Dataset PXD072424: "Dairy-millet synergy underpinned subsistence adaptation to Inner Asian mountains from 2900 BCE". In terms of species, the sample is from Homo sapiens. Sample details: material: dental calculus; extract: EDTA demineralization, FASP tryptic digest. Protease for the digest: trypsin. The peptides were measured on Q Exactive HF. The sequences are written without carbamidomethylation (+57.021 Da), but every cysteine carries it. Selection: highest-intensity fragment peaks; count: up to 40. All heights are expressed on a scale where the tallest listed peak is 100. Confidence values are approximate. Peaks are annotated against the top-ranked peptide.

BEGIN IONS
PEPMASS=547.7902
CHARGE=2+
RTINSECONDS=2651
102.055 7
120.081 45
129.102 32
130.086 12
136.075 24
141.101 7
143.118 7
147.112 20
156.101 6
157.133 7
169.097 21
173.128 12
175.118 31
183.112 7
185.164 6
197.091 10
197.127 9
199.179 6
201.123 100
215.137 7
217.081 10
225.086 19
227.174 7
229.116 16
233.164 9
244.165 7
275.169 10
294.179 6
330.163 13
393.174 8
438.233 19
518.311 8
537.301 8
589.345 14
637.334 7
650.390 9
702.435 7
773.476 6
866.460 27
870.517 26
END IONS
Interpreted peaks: 147.112 (y1 +K), 275.169 (y3 +GA), 438.233 (y4 +Y), 537.301 (y5 +V), 650.390 (y6 +L), 866.460 (y8 +SE), 229.116 (b2 +DI), 129.102 (y1-18), 130.086 (y1-17), 201.123 (a2), 217.081 (internal SE), 330.163 (internal ISE), 102.055 (imm(E)), 136.075 (imm(Y))
Putative peptide: DISELVYGAK
Confidence: confident
Mods: none; Monoisotopic mass: 1093.5655 Da; Error: +0.3 ppm; Matched intensity: 50%; Bond coverage: 6 of 9; From protein: Antithrombin-III (SERPINC1, P01008); Species: Homo sapiens; Specificity: one end was not made by the enzyme